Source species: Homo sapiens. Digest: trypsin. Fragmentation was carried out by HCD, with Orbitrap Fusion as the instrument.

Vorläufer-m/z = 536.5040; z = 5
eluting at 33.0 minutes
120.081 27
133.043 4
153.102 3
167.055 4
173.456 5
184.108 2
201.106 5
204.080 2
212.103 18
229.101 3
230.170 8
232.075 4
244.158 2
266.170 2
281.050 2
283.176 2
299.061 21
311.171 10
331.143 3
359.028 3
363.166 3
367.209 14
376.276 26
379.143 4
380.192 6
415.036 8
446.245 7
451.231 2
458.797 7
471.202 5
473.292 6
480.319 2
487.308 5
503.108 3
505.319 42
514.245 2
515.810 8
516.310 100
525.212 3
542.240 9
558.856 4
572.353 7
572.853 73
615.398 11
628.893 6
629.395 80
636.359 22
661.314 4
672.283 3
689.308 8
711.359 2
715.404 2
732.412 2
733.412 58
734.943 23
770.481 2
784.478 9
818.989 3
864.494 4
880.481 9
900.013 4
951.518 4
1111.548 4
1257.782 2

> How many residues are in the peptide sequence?
Its length is 17 residues.

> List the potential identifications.
[+229.1629]-DTIK[+229.1629]DLLPNVC[+57.0215]AFPMEK[+229.1629], probability 0.99

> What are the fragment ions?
{"376.276": "y1", "505.319": "y2", "636.359": "y3", "733.412": "y4", "367.209": "y4++", "880.481": "y5", "951.518": "y6", "1111.548": "y7", "711.359": "y10++", "446.245": "b2", "458.797": "b4++", "516.310": "b5++", "572.853": "b6++", "1257.782": "b7", "629.395": "b7++", "734.943": "b9++", "784.478": "b10++", "864.494": "b11++", "900.013": "b12++", "487.308": "y2-H2O", "244.158": "y2-H2O++", "715.404": "y4-H2O", "184.108": "int PN-CO", "201.106": "int PM-CO", "204.080": "int C[+57.0215]A-CO", "212.103": "int PN", "229.101": "int PM", "232.075": "int C[+57.0215]A", "311.171": "int PNV", "331.143": "int VC[+57.0215]A", "379.143": "int C[+57.0215]AF", "471.202": "int PNVC[+57.0215]", "473.292": "int K[+229.1629]D", "542.240": "int PNVC[+57.0215]A", "689.308": "int PNVC[+57.0215]AF", "120.081": "imm(F)", "133.043": "imm(C(cam))", "230.170": "intact tag"}

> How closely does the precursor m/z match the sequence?
m/z (calc) = 536.5031; error = +1.7 ppm.

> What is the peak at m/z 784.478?
The peak at m/z 784.478 is assigned to b10++, which represents the first 10 residues (DTIKDLLPNV), charge 2+.

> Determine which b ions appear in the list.
b2, b4, b5, b6, b7, b9, b10, b11 and b12.